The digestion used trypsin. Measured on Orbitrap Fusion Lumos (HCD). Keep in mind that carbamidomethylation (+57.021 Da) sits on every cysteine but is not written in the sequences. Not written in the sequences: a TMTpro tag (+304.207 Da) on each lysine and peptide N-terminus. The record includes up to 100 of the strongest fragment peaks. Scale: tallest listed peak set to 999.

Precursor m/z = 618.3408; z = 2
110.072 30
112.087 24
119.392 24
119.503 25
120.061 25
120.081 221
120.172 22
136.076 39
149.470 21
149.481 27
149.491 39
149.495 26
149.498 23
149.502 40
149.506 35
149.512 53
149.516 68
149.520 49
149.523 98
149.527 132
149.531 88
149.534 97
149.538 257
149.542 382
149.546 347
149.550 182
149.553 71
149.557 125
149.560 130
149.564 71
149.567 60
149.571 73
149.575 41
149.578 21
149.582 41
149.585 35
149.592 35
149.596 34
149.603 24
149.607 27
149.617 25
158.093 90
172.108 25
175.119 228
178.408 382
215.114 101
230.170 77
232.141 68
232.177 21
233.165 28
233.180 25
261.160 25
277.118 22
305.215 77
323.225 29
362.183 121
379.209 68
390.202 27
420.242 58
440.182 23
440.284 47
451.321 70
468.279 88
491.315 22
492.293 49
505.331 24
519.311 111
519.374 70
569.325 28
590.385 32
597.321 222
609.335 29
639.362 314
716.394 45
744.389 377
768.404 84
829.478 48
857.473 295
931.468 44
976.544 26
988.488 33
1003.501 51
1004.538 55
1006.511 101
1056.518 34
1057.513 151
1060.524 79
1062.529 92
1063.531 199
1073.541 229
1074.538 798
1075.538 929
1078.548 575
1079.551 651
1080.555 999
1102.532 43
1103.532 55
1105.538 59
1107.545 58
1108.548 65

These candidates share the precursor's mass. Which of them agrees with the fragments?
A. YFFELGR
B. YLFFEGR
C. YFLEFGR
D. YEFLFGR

Selected: D, YEFLFGR. In terms of matched b and y ions, the counts are 5 for A, 5 for B, 7 for C and 11 for D.

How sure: 99%
Assigned peaks: 744.389 -> b3, 639.362 -> y5, 857.473 -> b4, 175.119 -> y1, 597.321 -> b2, 120.081 -> imm F, 362.183 -> y3-NH3, 215.114 -> y2-NH3, 158.093 -> y1-NH3, 468.279 -> b1, 768.404 -> y6, 305.215 -> intact tag, 232.141 -> y2, 379.209 -> y3, 1004.538 -> b5, 492.293 -> y4, 829.478 -> a4, 440.284 -> a1, 716.394 -> a3, 136.076 -> imm Y, 609.335 -> p-H2O(2+), 569.325 -> a2, 390.202 -> internal EFL, 976.544 -> a5, 112.087 -> imm R-NH3